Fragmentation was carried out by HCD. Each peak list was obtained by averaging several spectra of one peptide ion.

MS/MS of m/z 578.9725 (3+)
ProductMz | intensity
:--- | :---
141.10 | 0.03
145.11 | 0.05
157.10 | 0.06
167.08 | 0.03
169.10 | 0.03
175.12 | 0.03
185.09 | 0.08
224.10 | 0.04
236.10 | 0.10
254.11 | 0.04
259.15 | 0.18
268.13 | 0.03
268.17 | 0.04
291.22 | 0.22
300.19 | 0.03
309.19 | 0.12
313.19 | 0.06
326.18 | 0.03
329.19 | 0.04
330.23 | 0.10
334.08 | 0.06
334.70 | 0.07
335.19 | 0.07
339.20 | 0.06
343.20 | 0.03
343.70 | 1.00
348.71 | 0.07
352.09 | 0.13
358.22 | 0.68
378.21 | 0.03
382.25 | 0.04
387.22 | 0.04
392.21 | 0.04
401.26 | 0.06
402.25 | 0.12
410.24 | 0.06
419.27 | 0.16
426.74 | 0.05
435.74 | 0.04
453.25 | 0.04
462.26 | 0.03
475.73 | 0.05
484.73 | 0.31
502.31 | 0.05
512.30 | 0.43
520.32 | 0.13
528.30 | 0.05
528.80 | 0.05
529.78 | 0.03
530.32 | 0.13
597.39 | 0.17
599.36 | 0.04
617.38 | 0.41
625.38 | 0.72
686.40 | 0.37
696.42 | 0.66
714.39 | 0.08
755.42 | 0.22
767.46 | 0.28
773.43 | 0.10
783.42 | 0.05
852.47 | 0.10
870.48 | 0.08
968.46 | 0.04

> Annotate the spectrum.
y5-H3PO4++ (343.70), b5 (625.38), b2 (358.22), b6 (696.42), b4 (512.30), y4 (617.38), y5-H3PO4 (686.40), y7++ (484.73), b7 (767.46), y1 (291.22), b1 (259.15), a5 (597.39), y2 (419.27), internal PSS(+79.97) (352.09), y3 (520.32), y2-NH3 (402.25), y4++ (309.19), a2 (330.23), y6-H3PO4 (773.43), internal PS (185.09), y7-H3PO4 (870.48), y2-H2O (401.26), internal PS-CO (157.10), internal PGLAA (410.24), internal PGLA (339.20), internal PSS(+79.97)-H2O (334.08), y7-H2O++ (475.73), y3-H2O (502.31), whole tag (145.11), y6-H3PO4++ (387.22), y7-H3PO4++ (435.74), y4-H2O (599.36), y7 (968.46), internal PGL (268.17), internal AP-CO (141.10), internal PS-H2O (167.08), y4-H2O++ (300.19), internal AP (169.10)

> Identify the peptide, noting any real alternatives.
(+144.10)-NVPGLAAPSS(+79.97)PTQK(+144.10) [high]

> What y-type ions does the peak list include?
y1, y2, y3, y4 and y7.

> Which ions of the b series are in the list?
b1, b2, b4, b5, b6 and b7.

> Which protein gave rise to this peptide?
Serine/threonine-protein phosphatase 6 regulatory subunit 2 (Ppp6r2, Q8R3Q2), residues 661 to 674.